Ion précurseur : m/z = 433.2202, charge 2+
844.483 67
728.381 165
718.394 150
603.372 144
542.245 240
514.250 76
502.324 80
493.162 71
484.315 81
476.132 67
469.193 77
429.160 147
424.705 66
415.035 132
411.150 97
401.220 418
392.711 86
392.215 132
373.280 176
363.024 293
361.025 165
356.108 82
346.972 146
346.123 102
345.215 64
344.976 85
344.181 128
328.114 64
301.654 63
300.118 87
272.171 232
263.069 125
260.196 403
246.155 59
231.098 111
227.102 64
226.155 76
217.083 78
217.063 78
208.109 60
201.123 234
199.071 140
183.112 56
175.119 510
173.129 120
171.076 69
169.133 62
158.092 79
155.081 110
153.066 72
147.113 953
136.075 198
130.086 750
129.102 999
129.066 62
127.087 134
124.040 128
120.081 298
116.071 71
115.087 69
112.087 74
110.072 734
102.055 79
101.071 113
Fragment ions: 147.113 (y1), 260.196 (y2), 373.280 (y3), 502.324 (y4), 603.372 (y5), 718.394 (y6), 263.069 (b2), 493.162 (b4), 129.102 (y1-H2O), 130.086 (y1-NH3), 484.315 (y4-H2O), 199.071 (b2-CH4SO), 300.118 (b3-CH4SO), 429.160 (b4-CH4SO), 542.245 (b5-CH4SO), 401.220 (precursor-CH4SO++), 424.705 (precursor-NH3++), 328.114 (internal DTE-H2O), 344.181 (internal TEL), 346.123 (internal DTE), 102.055 (imm(E))
Top hit: M(+15.99)DTELLK
Estimated confidence: 0.99
PTMs: oxidation on M1
Mass error: -0.5 ppm
Cleavages seen: 6 of 6
Observed mass: 864.426 Da

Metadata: Enzyme: trypsin. Instrument and fragmentation method: Q Exactive HF, HCD.